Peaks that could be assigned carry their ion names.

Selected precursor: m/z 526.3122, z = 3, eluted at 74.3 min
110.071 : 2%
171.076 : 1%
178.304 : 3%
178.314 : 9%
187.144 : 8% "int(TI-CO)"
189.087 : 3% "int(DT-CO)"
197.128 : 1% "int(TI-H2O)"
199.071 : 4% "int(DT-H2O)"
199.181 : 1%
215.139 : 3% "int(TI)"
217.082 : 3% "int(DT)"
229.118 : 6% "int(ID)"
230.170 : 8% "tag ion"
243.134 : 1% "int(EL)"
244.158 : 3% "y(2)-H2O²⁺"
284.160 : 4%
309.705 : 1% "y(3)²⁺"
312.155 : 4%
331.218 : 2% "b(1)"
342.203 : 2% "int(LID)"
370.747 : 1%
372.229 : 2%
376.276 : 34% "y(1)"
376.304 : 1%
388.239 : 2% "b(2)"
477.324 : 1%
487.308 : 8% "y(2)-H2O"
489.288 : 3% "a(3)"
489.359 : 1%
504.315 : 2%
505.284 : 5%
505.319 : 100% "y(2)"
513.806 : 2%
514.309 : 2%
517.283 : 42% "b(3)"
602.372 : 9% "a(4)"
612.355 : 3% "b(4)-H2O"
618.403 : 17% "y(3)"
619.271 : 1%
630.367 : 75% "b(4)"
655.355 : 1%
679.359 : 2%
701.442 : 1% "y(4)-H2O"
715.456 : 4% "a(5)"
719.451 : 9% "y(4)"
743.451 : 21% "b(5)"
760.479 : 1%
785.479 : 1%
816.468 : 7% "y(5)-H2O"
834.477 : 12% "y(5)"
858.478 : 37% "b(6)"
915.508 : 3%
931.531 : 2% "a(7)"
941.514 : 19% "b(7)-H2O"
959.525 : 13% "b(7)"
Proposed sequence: [TMT6plex]-TGELIDTIEK[TMT6plex] (confidence 99%)
Modifications: a TMT 6/10/11-plex tag on the N-terminus and a TMT 6/10/11-plex tag on K10; Elemental formula: C64[13C]8H123N13[15N]2O23; Calculated mass: 1575.9125 Da; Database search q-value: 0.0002

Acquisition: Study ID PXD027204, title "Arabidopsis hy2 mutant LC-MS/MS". Source species: Arabidopsis thaliana. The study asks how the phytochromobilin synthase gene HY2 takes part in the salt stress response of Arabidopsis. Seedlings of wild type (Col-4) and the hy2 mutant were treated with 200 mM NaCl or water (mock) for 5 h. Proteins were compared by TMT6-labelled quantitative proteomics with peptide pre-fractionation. The protease here was trypsin. Instrument: Orbitrap Fusion Lumos; fragmentation: HCD.